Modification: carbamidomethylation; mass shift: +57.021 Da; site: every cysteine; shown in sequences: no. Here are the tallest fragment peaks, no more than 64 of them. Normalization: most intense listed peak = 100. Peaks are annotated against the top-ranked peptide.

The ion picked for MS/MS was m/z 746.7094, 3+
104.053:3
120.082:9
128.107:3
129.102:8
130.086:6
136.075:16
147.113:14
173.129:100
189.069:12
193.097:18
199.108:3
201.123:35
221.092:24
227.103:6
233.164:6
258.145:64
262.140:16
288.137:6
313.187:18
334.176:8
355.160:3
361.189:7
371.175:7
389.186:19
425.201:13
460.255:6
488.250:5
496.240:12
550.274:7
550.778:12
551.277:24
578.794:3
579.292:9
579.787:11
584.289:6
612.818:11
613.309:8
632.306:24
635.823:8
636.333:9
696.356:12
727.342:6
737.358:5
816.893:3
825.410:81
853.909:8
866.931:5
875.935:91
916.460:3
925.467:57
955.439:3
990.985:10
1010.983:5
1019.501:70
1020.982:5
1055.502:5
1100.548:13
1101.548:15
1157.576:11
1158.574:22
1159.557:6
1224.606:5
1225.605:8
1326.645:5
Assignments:
mz,ion
147.11,y1+ +K
262.14,y2+ +D
425.20,y3+ +Y
496.24,y4+ +A
696.36,y6+ +SI
955.44,y9+ +GSD
612.82,y11++ +LR
727.34,y13++ +ND
825.41,y15++ +PV
875.94,y16++ +T
925.47,y17++ +V
990.99,y18++ +M
1019.50,y19++ +G
201.12,b2+ +SL
258.15,b3+ +G
389.19,b4+ +M
488.25,b5+ +V
129.10,y1-H2O+
130.09,y1-NH3+
816.89,y15-NH3++
866.93,y16-H2O++
916.46,y17-H2O++
1010.98,y19-NH3++
371.18,b4-H2O+
173.13,a2+
361.19,a4+
460.26,a5+
189.07,int GM
199.11,int TP
288.14,int GMV
104.05,imm. M
136.08,imm. Y
Likeliest peptide: SLGMVTPVNDLRGSDSIAYDK
P(correct): 99%
Modified residues: none
Elemental formula: C95H156N26O34S
Backbone bonds with an ion: 13 of 20
Source protein: Alpha-adducin (ADD1, P35611)
Location: 120-140
Organism: Homo sapiens
Precursor neutral mass: 2237.106 Da

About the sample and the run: This one is from Homo sapiens. Conditions of this sample: material: colorectal tissue, microdissected cells (FFPE); clinical group: cancer. The fragmentation method was HCD.